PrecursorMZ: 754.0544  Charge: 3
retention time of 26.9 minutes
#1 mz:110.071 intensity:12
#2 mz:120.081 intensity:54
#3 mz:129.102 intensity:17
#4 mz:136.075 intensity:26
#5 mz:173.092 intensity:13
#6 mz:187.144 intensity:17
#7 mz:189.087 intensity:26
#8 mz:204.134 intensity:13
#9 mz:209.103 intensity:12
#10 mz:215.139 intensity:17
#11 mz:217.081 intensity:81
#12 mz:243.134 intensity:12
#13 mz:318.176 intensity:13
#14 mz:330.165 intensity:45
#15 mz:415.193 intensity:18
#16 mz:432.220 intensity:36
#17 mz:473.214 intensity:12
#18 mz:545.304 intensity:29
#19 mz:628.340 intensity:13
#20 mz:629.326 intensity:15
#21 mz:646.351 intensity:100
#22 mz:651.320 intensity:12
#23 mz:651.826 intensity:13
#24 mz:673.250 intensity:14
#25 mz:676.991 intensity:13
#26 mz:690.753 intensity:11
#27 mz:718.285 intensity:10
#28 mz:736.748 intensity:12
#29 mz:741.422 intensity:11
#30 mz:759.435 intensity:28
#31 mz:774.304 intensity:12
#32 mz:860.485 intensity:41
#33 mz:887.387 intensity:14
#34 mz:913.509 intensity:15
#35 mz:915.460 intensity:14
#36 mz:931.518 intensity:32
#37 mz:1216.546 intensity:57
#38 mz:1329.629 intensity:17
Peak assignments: 204.134 [y2 +GK]; 318.176 [y3 +N]; 432.220 [y4 +N]; 545.304 [y5 +L]; 646.351 [y6 +T]; 759.435 [y7 +L]; 860.485 [y8 +T]; 931.518 [y9 +A]; 217.081 [b2 +SE]; 330.165 [b3 +L]; 915.460 [b8]; 1216.546 [b11 +EDG]; 1329.629 [b12 +I]; 129.102 [y1-H2O]; 415.193 [y4-NH3]; 628.340 [y6-H2O]; 629.326 [y6-NH3]; 741.422 [y7-H2O]; 913.509 [y9-H2O]; 189.087 [a2]; 173.092 [int AT]; 187.144 [int IT-CO]; 209.103 [int HA]; 215.139 [int IT]; 243.134 [int EL]; 473.214 [int TYHA]; 110.071 [immonium H]; 136.075 [immonium Y]
Best hit: SELITYHAEDGIATLTLNNGK
ID confidence: 99%
Modifications: none; Elemental formula: C98H158N26O35; Cleavages seen: 12 of 20; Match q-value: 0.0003; Measured neutral mass: 2259.141 Da; Stretches of unproven order: S1-E2, I4-A8, E9-G11, G20-K21

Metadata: Metaproteomic analysis of biological traces recovered from historical garments to identify proteins from humans, microbes and other organisms. Thirteen textile samples were analysed. The sample: material: biological traces on historical clothing; extract: SDS-PAGE single band, trypsin digest. The proteins had been digested by trypsin. The instrument in this experiment was Orbitrap Astral.